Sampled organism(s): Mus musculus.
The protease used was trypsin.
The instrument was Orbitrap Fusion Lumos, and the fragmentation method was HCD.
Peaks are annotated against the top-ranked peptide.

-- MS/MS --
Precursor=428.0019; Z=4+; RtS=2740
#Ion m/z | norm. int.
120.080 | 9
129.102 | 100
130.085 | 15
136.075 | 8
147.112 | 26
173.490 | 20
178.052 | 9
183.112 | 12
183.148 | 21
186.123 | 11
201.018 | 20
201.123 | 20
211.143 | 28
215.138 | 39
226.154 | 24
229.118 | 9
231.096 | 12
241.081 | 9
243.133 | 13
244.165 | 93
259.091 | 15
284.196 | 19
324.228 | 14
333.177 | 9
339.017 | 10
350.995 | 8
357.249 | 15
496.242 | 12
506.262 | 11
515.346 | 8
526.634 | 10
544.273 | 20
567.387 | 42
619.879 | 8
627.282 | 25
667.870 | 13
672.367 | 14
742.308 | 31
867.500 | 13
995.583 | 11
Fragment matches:
y1 147.112
y2 244.165
y3 357.249
y5 567.387
y5++ 284.196
y11++ 619.879
b2 243.133
y1-H2O 129.102
y1-NH3 130.085
y2-H2O 226.154
b12-H2O++ 667.870
a2 215.138
internal-PLL 324.228
Interpretation: LEEVKDKDGKPLLPK - fairly confident, 90%
Modifications: none
Calculated mass: 1707.9771 Da
Explained intensity: 52%
Cleavages seen: 6 of 14
Organism: Mus musculus
Observed mass: 1707.978 Da
Order taken from the database: L1-E2, E3-V4, K5-K10, P11-L12